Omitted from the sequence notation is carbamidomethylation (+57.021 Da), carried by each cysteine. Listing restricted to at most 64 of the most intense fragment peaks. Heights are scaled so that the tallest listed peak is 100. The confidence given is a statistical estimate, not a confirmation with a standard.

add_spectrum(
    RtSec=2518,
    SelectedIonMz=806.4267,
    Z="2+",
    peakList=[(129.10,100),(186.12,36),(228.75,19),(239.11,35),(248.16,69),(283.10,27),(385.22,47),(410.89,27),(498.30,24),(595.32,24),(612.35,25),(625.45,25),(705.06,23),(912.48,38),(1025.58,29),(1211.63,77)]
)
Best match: QSGKGELSNVNLHTK
Assignment confidence: 99%
Other possibilities: nothing close
PTMs: none | Mass error: +0.8 ppm | Intensity explained: 81% | Bond coverage: 7 of 14 | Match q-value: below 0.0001 | From protein: Uncharacterized protein (LtaPh_1912651, A0A640KEC3) | Location: 60-74 | Organism: Leishmania tarentolae | Order not shown by the fragments: Q1-K4, G5-E6, S8-V10, T14-K15
Peak identities: y1-H2O at 129.10; y11 at 1211.63; y2 at 248.16; y3 at 385.22; y8 at 912.48; internal-GK at 186.12; internal-HT at 239.11; y9 at 1025.58; y5 at 612.35; y4 at 498.30; y5-NH3 at 595.32

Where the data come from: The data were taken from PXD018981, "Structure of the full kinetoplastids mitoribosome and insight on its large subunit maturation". Species in the dataset: Leishmania tarentolae and Trypanosoma cruzi cruzi. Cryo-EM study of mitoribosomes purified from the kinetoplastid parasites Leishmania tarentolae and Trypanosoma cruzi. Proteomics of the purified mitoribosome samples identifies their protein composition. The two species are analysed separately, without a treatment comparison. The protein sample was treated with trypsin for digestion. Spectra from Q Exactive, fragmentation method HCD.